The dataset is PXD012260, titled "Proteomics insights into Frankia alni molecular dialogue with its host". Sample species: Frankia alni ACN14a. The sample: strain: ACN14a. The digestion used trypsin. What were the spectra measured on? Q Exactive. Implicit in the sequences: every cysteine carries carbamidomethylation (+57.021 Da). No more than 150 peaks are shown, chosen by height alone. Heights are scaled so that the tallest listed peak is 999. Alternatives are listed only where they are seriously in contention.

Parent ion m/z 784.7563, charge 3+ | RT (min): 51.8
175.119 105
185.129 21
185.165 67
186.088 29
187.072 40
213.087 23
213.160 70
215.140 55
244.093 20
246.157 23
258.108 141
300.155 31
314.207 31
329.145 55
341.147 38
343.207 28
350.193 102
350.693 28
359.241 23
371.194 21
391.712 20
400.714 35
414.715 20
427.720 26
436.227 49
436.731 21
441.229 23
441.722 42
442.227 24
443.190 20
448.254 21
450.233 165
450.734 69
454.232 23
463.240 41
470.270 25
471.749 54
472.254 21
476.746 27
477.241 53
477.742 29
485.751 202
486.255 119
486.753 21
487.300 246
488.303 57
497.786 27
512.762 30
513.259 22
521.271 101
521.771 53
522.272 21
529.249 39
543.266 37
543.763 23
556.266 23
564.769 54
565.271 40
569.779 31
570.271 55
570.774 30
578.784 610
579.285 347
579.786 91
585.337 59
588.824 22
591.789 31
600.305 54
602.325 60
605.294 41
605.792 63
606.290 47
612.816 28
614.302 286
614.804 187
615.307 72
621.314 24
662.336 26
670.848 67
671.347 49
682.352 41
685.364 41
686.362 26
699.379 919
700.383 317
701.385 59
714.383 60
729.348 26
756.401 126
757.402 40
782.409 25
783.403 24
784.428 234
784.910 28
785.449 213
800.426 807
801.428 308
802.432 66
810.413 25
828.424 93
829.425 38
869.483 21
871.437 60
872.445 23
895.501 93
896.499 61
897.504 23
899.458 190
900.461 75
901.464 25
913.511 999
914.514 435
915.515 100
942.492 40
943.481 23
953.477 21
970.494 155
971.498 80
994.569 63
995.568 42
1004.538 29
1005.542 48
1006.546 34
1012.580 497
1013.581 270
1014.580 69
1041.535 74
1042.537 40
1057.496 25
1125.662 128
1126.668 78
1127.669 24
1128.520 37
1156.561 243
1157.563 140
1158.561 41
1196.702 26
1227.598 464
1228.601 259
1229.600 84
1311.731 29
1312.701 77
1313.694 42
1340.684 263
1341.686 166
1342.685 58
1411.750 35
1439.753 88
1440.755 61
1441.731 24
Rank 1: VSRLEENAAADALVLTPDQLAR, 99%
Mods: none
Elemental formula: C100H170N30O35
Calculated monoisotopic mass: 2351.2445 Da
Share of listed intensity explained: 87%
Cleavages seen: 18 of 21
Protein match: Aldo-keto reductase [NADP+] (FRAAL2956, Q0RLK4)
Species: Frankia alni
Measured neutral mass: 2351.247 Da
Residues the ladder does not order: V1-R3, L4-E5
Peak identities: {"175.119": "y1", "185.129": "int AL", "185.165": "int LV-CO", "186.088": "int NA", "187.072": "int AD", "213.087": "int PD", "213.160": "int LV", "215.140": "int LT", "244.093": "int EN", "246.157": "y2", "258.108": "int AAD", "300.155": "int DAL", "314.207": "int VLT", "329.145": "int AAAD", "341.147": "int PDQ", "343.207": "b3", "350.193": "y6^2+", "350.693": "y6^2+ isotope", "359.241": "y3", "371.194": "int ADAL", "391.712": "y7-H2O^2+", "400.714": "y7^2+", "414.715": "b7^2+", "441.229": "b8-H2O^2+", "441.722": "b8-NH3^2+", "442.227": "b8-NH3^2+ isotope", "448.254": "y8-H2O^2+", "450.233": "b8^2+", "450.734": "b8^2+ isotope", "454.232": "int PDQL", "470.270": "y4-NH3", "476.746": "b9-H2O^2+", "477.241": "b9-NH3^2+", "477.742": "b9-NH3^2+ isotope", "485.751": "b9^2+", "486.255": "b9^2+ isotope", "486.753": "b9^2+ 2nd isotope", "487.300": "y4", "488.303": "y4 isotope", "497.786": "y9-H2O^2+", "512.762": "b10-NH3^2+", "513.259": "b10-NH3^2+ isotope", "521.271": "b10^2+", "521.771": "b10^2+ isotope", "522.272": "b10^2+ 2nd isotope", "569.779": "b11-H2O^2+", "570.271": "b11-NH3^2+", "570.774": "b11-NH3^2+ isotope", "578.784": "b11^2+", "579.285": "b11^2+ isotope", "579.786": "b11^2+ 2nd isotope", "585.337": "b5", "602.325": "y5", "605.294": "b12-H2O^2+", "605.792": "b12-NH3^2+", "606.290": "b12-NH3^2+ isotope", "614.302": "b12^2+", "614.804": "b12^2+ isotope", "615.307": "b12^2+ 2nd isotope", "662.336": "b13-NH3^2+", "670.848": "b13^2+", "671.347": "b13^2+ isotope", "682.352": "y6-NH3", "699.379": "y6", "700.383": "y6 isotope", "701.385": "y6 2nd isotope", "714.383": "b6", "782.409": "y7-H2O", "800.426": "y7", "801.428": "y7 isotope", "802.432": "y7 2nd isotope", "810.413": "b7-H2O", "828.424": "b7", "829.425": "b7 isotope", "895.501": "y8-H2O", "896.499": "y8-H2O isotope", "897.504": "y8-H2O 2nd isotope", "899.458": "b8", "900.461": "b8 isotope", "901.464": "b8 2nd isotope", "913.511": "y8", "914.514": "y8 isotope", "915.515": "y8 2nd isotope", "953.477": "b9-NH3", "970.494": "b9", "971.498": "b9 isotope", "994.569": "y9-H2O", "995.568": "y9-H2O isotope", "1012.580": "y9", "1013.581": "y9 isotope", "1014.580": "y9 2nd isotope", "1041.535": "b10", "1042.537": "b10 isotope", "1125.662": "y10", "1126.668": "y10 isotope", "1127.669": "y10 2nd isotope", "1156.561": "b11", "1157.563": "b11 isotope", "1158.561": "b11 2nd isotope", "1196.702": "y11", "1227.598": "b12", "1228.601": "b12 isotope", "1229.600": "b12 2nd isotope", "1311.731": "y12", "1340.684": "b13", "1341.686": "b13 isotope", "1342.685": "b13 2nd isotope", "1411.750": "a14", "1439.753": "b14", "1440.755": "b14 isotope"}